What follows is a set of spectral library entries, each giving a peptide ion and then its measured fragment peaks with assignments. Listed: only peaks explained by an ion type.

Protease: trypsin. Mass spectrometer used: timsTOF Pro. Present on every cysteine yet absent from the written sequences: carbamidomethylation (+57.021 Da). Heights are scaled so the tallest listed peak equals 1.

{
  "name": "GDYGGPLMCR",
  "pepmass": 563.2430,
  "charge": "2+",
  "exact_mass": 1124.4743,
  "mz": [790.365,733.343,676.323,579.269,466.187,953.430,449.158,659.297,292.076,335.148,268.166,318.107,336.119,318.120],
  "intensity": [1.00,0.67,0.48,0.23,0.13,0.12,0.12,0.10,0.07,0.07,0.04,0.04,0.03,0.03],
  "ion": ["y7","y6","y5","y4","y3","y8","y3-NH3","y5-NH3","internal-MC","y2","internal-GPL","b3-H2O","b3","y2-NH3"]
}
Certainty: secure, 99%